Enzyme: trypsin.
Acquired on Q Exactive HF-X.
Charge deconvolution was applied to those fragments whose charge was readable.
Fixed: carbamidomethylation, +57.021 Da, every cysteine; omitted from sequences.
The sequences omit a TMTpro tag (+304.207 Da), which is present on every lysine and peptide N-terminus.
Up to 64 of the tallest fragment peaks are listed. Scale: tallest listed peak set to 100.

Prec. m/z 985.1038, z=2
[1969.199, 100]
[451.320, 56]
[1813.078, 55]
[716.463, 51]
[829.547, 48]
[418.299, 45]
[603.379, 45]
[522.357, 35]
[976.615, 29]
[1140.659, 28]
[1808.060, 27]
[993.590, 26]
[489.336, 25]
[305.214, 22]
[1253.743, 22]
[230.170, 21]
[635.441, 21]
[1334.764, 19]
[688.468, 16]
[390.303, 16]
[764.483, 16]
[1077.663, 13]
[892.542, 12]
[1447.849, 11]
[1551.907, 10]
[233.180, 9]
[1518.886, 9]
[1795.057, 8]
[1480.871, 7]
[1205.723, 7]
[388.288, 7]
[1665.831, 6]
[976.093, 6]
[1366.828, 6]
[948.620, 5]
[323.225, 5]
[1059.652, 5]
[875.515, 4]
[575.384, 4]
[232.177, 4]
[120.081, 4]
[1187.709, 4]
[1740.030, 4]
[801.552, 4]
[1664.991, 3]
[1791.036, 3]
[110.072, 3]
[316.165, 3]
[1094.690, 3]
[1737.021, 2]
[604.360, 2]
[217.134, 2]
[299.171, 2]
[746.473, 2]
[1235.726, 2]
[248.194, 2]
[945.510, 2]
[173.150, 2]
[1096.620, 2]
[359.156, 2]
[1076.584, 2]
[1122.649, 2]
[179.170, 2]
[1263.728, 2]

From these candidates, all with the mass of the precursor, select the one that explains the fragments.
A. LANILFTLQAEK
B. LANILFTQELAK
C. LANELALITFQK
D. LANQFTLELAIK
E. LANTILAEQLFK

B - LANILFTQELAK. The matched b and y ions number 16 for A, 22 for B, 8 for C, 10 for D and 8 for E.

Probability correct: 99%
Ion assignments: 120.081 is imm. F; 299.171 is int(ANI); 305.214 is tag ion; 359.156 is int(TQE); 390.303 is a1+; 418.299 is b1+; 451.320 is y1+; 489.336 is b2+; 522.357 is y2+; 575.384 is a3+; 603.379 is b3+; 635.441 is y3+; 688.468 is a4+; 716.463 is b4+; 746.473 is y4-H2O+; 764.483 is y4+; 801.552 is a5+; 829.547 is b5+; 875.515 is y5-NH3+; 892.542 is y5+; 948.620 is a6+; 976.093 is parent-H2O++; 976.615 is b6+; 993.590 is y6+; 1059.652 is b7-H2O+; 1077.663 is b7+; 1122.649 is y7-H2O+; 1140.659 is y7+; 1187.709 is b8-H2O+; 1205.723 is b8+; 1235.726 is y8-H2O+; 1253.743 is y8+; 1334.764 is b9+; 1366.828 is y9+; 1447.849 is b10+; 1480.871 is y10+; 1518.886 is b11+; 1551.907 is y11+; 1969.199 is parent+